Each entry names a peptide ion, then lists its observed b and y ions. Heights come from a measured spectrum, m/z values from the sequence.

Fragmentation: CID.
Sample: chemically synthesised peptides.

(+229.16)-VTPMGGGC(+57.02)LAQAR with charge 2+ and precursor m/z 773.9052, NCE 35
329.239 290 b1
374.215 20 y3
430.286 310 b2
445.252 30 y4
558.336 20 y5
559.266 40 y11++
609.790 60 y12++
658.380 90 b4
715.401 50 b5
718.366 20 y6
829.444 40 b7
832.409 60 y8
889.431 190 y9
989.475 90 b8
1020.471 70 y10
1102.559 70 b9
1117.524 999 y11
1173.596 90 b10
1218.572 509 y12
1301.654 50 b11
1372.691 60 b12

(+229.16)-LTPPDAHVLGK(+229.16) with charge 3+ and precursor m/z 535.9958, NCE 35
376.276 30 y1
391.758 30 y5++
427.276 210 y6++
433.297 270 y2
444.302 20 b2
481.269 999 b7++
546.381 490 y3
581.843 10 y9++
587.345 110 b9++
615.856 20 b10++
645.450 180 y4
753.434 280 b5
824.472 170 b6

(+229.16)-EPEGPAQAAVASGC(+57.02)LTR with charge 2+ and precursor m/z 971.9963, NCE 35
359.213 430 b1
389.251 10 y3
456.266 40 b2
549.281 20 y4
567.290 20 y11++
585.308 340 b3
602.809 10 y12++
606.303 90 y5
642.330 140 b4
651.335 40 y13++
679.846 20 y14++
693.335 170 y6
739.382 20 b5
764.372 400 y7
792.894 490 y16++
810.419 80 b6
863.440 240 y8
934.477 330 y9
938.478 150 b7
1005.515 360 y10
1009.515 120 b8
1080.552 170 b9
1133.573 150 y11
1179.621 190 b10
1204.610 40 y12
1250.658 100 b11
1301.663 260 y13
1337.690 40 b12
1358.685 609 y14
1394.711 20 b13
1487.727 40 y15
1554.742 20 b14
1584.780 999 y16
1667.826 20 b15
1768.874 40 b16

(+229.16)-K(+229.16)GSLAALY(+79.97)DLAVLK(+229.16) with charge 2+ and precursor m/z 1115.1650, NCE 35
376.276 949 y1
489.360 769 y2
565.807 50 y7++
587.428 290 b1
588.428 420 y3
622.349 50 y8++
644.450 260 b2
657.867 110 y9++
659.465 260 y4
671.880 70 b8++
693.386 50 y10++
729.394 250 b9++
731.482 320 b3
749.928 70 y11++
772.549 999 y5
785.936 330 b10++
793.444 100 y12++
821.955 669 y13++
844.566 589 b4
870.989 529 b12++
887.576 849 y6
915.603 659 b5
927.531 200 b13++
986.640 719 b6
1099.724 579 b7
1130.606 210 y7
1243.690 170 y8
1314.727 490 y9
1342.754 90 b8
1385.764 549 y10
1457.781 779 b9
1498.848 180 y11
1570.865 200 b10
1585.880 130 y12
1641.902 370 b11
1642.902 509 y13
1740.970 410 b12
1854.054 370 b13

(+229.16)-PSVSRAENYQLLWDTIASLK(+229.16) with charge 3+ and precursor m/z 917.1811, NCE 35
376.276 315 y1
378.732 14 b5++
414.255 14 b2
431.284 14 y6++
478.772 41 b7++
489.360 178 y2
513.323 27 b3
535.793 41 b8++
576.392 342 y3
600.355 27 b4
617.325 68 b9++
638.379 27 y9++
647.429 643 y4
681.354 370 b10++
694.921 27 y10++
737.896 561 b11++
756.457 41 b5
758.950 55 y11++
760.513 178 y5
794.438 999 b12++
827.494 137 b6
840.482 68 y12++
861.561 438 y6
887.478 370 b13++
897.504 137 y13++
944.991 534 b14++
956.536 41 b7
962.025 27 y14++
976.588 342 y7
995.515 534 b15++
997.543 27 y15++
1052.057 397 b16++
1070.579 55 b8
1075.594 27 y16++
1087.576 561 b17++
1119.110 41 y17++
1131.092 164 b18++
1162.667 233 y8
1168.644 27 y18++
1187.634 96 b19++
1212.160 27 y19++
1233.642 55 b9
1275.751 110 y9
1361.701 68 b10
1388.835 27 y10
1474.785 27 b11
1516.894 14 y11
1587.869 82 b12
1679.957 14 y12

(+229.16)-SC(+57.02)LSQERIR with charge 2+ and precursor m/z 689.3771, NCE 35
288.203 466 y2
317.202 133 b1
444.304 799 y3
451.264 466 y7++
477.233 266 b2
531.280 266 y8++
545.779 599 b7++
573.347 400 y4
590.317 400 b3
602.321 999 b8++
677.349 266 b4
701.405 67 y5
788.437 333 y6
805.408 333 b5
901.521 200 y7
934.450 999 b6
1061.552 67 y8
1090.551 400 b7
1203.635 400 b8

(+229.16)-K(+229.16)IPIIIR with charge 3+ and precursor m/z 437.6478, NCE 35
175.119 190 y1
288.203 20 y2
294.218 420 b1++
306.216 30 y5++
350.760 699 b2++
399.286 20 b3++
401.287 40 y3
455.828 320 b4++
512.370 999 b5++
514.371 20 y4
568.912 509 b6++
587.428 20 b1
611.424 490 y5
700.512 20 b2
724.508 60 y6
1023.733 20 b5

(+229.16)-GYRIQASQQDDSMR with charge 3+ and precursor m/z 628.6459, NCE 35
303.682 20 b3++
376.156 10 y6++
393.191 290 y3
424.253 30 b5++
450.255 20 b2
459.772 30 b6++
503.288 30 b7++
508.218 220 y4
567.317 70 b8++
606.356 30 b3
631.346 20 b9++
639.791 30 y11++
688.860 629 b10++
746.373 999 b11++
751.304 50 y6
789.889 200 b12++
799.373 10 y13++
847.499 20 b5
855.409 110 b13++
879.362 30 y7
918.536 10 b6
966.395 40 y8
1037.432 30 y9

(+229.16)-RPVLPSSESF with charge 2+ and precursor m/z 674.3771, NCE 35
253.118 70 y2
382.161 20 y3
386.271 160 b1
396.768 70 b5++
440.284 60 b6++
469.193 30 y4
483.324 90 b2
483.800 60 b7++
548.322 969 b8++
556.225 50 y5
582.393 290 b3
591.838 879 b9++
653.278 999 y6
695.477 699 b4
766.362 130 y7
792.529 10 b5
879.561 50 b6
962.483 50 y9
966.593 60 b7
1095.636 140 b8
1182.668 30 b9

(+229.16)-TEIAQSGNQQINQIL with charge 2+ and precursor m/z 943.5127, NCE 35
460.260 250 b2
487.287 167 y4
573.345 583 b3
644.382 500 b4
728.430 167 y6
772.440 999 b5
856.489 167 y7
859.472 250 b6
916.494 250 b7
1027.553 167 y9
1030.537 167 b8
1114.585 333 y10
1158.595 416 b9
1242.644 250 y11
1286.654 250 b10
1313.681 333 y12
1399.738 666 b11
1426.765 167 y13
1513.781 83 b12

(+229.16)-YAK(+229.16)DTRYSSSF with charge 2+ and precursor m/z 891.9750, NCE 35
393.234 20 b1
464.271 10 b2
597.356 40 b6++
678.887 10 b7++
695.862 20 y10++
722.403 20 b8++
746.347 20 y6
765.919 30 b9++
809.435 80 b10++
821.529 50 b3
847.394 999 y7
936.555 949 b4
962.421 30 y8
1319.679 10 y9
1390.716 40 y10

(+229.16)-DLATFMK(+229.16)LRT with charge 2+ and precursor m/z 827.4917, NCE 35
345.197 250 b1
389.251 10 y3
458.281 120 b2
529.318 130 b3
563.336 30 y7++
598.855 20 y8++
630.366 70 b4
633.370 100 b7++
655.397 999 y9++
689.912 90 b8++
746.509 330 y4
767.963 799 b9++
777.434 420 b5
877.549 70 y5
908.475 40 b6
1024.617 100 y6
1125.665 170 y7
1196.702 140 y8
1265.733 40 b7
1309.786 160 y9
1378.817 30 b8

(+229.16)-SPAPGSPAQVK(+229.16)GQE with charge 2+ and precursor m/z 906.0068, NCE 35
317.202 160 b1
414.255 30 b2
485.292 450 b3
543.311 100 y8++
582.345 20 b4
586.827 40 y9++
615.338 20 y10++
639.366 70 b5
663.864 430 y11++
690.398 290 y4
699.383 60 y12++
726.398 330 b6
739.940 460 b11++
747.909 250 y13++
768.451 240 b12++
789.467 150 y5
823.451 150 b7
832.480 999 b13++
894.488 40 b8
917.525 80 y6
988.562 60 y7
1022.547 110 b9
1085.615 460 y8
1121.615 130 b10
1172.647 80 y9
1229.669 60 y10
1326.721 859 y11
1397.759 50 y12
1478.873 10 b11
1494.811 270 y13
1535.895 20 b12

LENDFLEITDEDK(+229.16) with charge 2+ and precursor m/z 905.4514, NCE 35
376.276 999 y1
472.204 299 b4
475.256 23 y6++
491.303 103 y2
619.272 368 b5
620.345 666 y3
669.853 34 y9++
727.367 57 y10++
732.356 379 b6
735.372 149 y4
836.420 425 y5
848.909 149 y12++
861.399 723 b7
949.504 425 y6
974.483 344 b8
1075.531 184 b9
1078.547 310 y7
1190.558 643 b10
1191.631 402 y8
1319.600 161 b11
1338.699 230 y9
1434.627 574 b12
1453.726 34 y10
1567.769 11 y11